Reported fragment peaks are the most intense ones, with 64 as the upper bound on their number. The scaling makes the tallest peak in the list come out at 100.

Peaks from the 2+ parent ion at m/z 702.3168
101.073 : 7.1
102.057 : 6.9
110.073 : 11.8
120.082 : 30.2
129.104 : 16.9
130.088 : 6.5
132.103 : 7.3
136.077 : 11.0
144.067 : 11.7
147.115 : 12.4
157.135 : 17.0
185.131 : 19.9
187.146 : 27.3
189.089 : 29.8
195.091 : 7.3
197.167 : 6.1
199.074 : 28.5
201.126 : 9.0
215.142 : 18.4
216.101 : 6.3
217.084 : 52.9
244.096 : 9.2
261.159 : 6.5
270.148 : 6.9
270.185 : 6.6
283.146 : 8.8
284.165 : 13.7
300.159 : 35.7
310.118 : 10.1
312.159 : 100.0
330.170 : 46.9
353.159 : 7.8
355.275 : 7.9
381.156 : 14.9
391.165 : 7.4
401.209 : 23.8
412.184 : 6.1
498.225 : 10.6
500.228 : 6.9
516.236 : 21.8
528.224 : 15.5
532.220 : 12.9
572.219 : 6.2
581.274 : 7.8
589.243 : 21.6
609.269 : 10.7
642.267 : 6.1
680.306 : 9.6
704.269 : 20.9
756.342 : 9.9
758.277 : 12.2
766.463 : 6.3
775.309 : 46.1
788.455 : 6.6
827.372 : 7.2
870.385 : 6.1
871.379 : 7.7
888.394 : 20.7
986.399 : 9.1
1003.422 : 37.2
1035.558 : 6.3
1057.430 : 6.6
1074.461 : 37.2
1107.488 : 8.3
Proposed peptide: DTLADIADGHFND [0.99]
Mods: none; Formula: C59H86N16O24; Theoretical neutral mass: 1402.6001 Da; Precursor error: +13.5 ppm; Explained intensity: 73%; Backbone bonds with an ion: 8 of 12; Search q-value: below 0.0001; Protein: Dyp-type peroxidase (C122C_0217, A0A9Q3SXE6); Taxon: Leuconostoc gasicomitatum; Measured neutral mass: 1402.619 Da
Interpreted peaks:
| m/z | ion |
|---|---|
| 110.07 | imm(H) |
| 120.08 | imm(F) |
| 157.14 | internal LA-28 |
| 185.13 | internal LA |
| 187.15 | internal TL-28 |
| 189.09 | a2 |
| 195.09 | internal GH |
| 199.07 | b2-18 |
| 215.14 | internal TL |
| 217.08 | b2 |
| 244.10 | internal ADG |
| 300.16 | internal LAD |
| 310.12 | internal DGH |
| 312.16 | b3-18 |
| 330.17 | b3 |
| 381.16 | internal ADGH |
| 401.21 | b4 |
| 498.23 | b5-18 |
| 516.24 | b5 |
| 532.22 | y4 |
| 572.22 | y5-17 |
| 589.24 | y5 |
| 704.27 | y6 |
| 758.28 | y7-17 |
| 775.31 | y7 |
| 870.39 | y8-18 |
| 888.39 | y8 |
| 986.40 | y9-17 |
| 1003.42 | y9 |
| 1057.43 | y10-17 |
| 1074.46 | y10 |

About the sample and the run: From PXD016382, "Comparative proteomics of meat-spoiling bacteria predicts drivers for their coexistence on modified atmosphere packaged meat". Conditions of this sample: material: bacterial cells; medium: meat simulation medium; time: exponential growth phase. Digest: trypsin. Instrument: Q Exactive HF-X; fragmentation: HCD.